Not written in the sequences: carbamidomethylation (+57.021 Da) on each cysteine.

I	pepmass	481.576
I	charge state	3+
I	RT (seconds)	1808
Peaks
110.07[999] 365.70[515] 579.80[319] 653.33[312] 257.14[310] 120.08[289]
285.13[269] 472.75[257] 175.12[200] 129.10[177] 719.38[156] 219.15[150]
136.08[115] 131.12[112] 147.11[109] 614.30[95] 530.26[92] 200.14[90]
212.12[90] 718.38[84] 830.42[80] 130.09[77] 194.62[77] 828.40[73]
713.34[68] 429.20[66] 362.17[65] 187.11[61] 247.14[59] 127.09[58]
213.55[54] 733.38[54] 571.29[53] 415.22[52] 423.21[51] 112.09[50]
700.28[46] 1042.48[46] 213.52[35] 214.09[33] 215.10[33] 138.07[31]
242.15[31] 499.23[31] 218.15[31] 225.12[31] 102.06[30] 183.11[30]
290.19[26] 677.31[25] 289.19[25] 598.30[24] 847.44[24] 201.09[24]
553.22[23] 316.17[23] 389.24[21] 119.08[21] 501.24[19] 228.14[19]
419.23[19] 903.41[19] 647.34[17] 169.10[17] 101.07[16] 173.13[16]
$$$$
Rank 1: HFVDVDVNEGRR
Confidence: 99%
Theoretical neutral mass: 1441.7062 Da | Explained intensity: 70% | Taxon: Dreissena polymorpha | Neutral mass: 1441.706 Da
Matched peaks:
| m/z | ion |
|---|---|
| 175.12 | y1 +R |
| 194.62 | y3 2+ +GR |
| 316.17 | y5 2+ +NE |
| 365.70 | y6 2+ +V |
| 423.21 | y7 2+ +D |
| 472.75 | y8 2+ +V |
| 530.26 | y9 2+ +D |
| 579.80 | y10 2+ +V |
| 653.33 | y11 2+ +F |
| 285.13 | b2 +HF |
| 499.23 | b4 +VD |
| 598.30 | b5 +V |
| 614.30 | y5-NH3 |
| 828.40 | y7-NH3 |
| 1042.48 | y9-NH3 |
| 571.29 | y10-NH3 2+ |
| 257.14 | a2 |
| 187.11 | int. VD-CO |
| 215.10 | int. VD |
| 219.15 | int. FV-CO |
| 247.14 | int. FV |
| 362.17 | int. FVD |
| 429.20 | int. VDVD |
| 102.06 | imm(E) |
| 110.07 | imm(H) |
| 112.09 | imm(R-NH3) |
| 120.08 | imm(F) |

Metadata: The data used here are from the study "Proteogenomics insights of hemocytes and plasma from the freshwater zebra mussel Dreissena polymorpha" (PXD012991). organism=Dreissena polymorpha. Digestion: trypsin. What were the spectra measured on? Q Exactive.